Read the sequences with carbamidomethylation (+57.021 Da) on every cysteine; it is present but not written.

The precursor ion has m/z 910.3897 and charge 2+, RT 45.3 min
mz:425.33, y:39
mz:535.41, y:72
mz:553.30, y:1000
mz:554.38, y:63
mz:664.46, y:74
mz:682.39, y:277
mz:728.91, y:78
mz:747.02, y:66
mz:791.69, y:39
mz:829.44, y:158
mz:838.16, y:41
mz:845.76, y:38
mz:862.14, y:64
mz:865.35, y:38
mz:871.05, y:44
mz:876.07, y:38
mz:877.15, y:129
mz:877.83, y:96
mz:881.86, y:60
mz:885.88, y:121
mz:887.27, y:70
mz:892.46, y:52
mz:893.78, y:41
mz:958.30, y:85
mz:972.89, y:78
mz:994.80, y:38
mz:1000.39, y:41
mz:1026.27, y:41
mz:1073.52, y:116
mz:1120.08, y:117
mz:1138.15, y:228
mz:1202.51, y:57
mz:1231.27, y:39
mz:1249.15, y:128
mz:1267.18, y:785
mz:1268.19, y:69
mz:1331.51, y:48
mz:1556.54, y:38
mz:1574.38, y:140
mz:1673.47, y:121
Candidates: {"EDDEEEDEFEPPIVK": "secure"}
Modified residues: none | Molecular formula: C78H114N16O34 | Theoretical neutral mass: 1818.7683 Da | Mass error: -1.9 ppm | From protein: Nucleolin (Ncl, P09405) | Residues: 161-175 | Taxon: Mus musculus | Precursor neutral mass: 1818.765 Da | Termini: one end was not made by the enzyme
Ion assignments: 553.30 -> y5, 554.38 -> y5 iso1, 682.39 -> y6, 728.91 -> b6-18, 747.02 -> b6, 829.44 -> y7, 845.76 -> y14^2+, 862.14 -> b7, 958.30 -> y8, 1073.52 -> y9, 1120.08 -> b9-18, 1138.15 -> b9, 1202.51 -> y10, 1249.15 -> b10-18, 1267.18 -> b10, 1268.19 -> b10 iso1, 1331.51 -> y11, 1556.54 -> b13-18, 1574.38 -> b13, 1673.47 -> b14

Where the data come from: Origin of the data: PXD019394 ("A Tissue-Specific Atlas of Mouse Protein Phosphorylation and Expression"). Sample organism: Mus musculus. The digest was prepared with trypsin. Setup: LTQ Orbitrap, CID. Fragments were measured at unit resolution, so match them within 0.5 m/z.